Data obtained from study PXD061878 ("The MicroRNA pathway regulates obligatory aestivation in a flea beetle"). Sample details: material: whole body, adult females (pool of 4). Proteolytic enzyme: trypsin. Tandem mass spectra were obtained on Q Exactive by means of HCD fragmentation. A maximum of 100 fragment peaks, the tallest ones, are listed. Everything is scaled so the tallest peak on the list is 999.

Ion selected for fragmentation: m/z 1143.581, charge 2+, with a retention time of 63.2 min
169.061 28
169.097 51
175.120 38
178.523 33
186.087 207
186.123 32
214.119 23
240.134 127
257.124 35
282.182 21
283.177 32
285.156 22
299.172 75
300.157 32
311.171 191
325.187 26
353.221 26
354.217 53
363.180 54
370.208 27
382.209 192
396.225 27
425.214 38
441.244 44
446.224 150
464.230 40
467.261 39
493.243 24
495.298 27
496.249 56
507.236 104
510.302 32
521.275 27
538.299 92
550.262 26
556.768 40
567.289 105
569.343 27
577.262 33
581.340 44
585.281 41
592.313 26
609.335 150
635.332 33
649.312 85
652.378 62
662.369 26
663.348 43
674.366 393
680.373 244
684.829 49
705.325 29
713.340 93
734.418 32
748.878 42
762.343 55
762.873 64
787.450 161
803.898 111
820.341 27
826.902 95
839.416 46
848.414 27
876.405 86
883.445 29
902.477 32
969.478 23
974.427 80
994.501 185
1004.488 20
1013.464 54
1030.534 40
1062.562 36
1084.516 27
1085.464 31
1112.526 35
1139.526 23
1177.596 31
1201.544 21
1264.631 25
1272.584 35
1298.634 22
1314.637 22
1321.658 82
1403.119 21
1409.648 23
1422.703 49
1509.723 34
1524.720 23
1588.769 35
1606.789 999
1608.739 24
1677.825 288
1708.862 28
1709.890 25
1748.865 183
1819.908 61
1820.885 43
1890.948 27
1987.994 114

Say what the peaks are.
1606.789: y15
674.366: y6
1677.825: y16
680.373: b8
186.087: b2
382.209: int PAAAA
311.171: int PAAA
994.501: y20^2+
1748.865: y17
787.450: y7
609.335: b7
240.134: int PAA
1987.994: y20
803.898: y15^2+
538.299: b6
1321.658: y12
299.172: b3
652.378: a8
1819.908: y18
363.180: y3
169.097: int PA
1422.703: y13
839.416: y16^2+
581.340: a7
663.348: b8-NH3
1030.534: y9
464.230: y4
467.261: b5
175.120: y1
1588.769: y15-H2O
577.262: int PSTGSF
510.302: a6
902.477: y8
1177.596: y10
169.061: b2-NH3
1890.948: y19
396.225: b4
521.275: b6-NH3
353.221: int LPAA
592.313: b7-NH3
1264.631: y11
214.119: int AAA
285.156: int AAAA
282.182: int LPA

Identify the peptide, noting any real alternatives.
GQLPAAAAPSTGSFQDIPLTGMR
ID confidence: firm

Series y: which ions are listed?
y1, y3, y4, y6, y7, y8, y9, y10, y11, y12, y13, y15, y16, y17, y18, y19 and y20.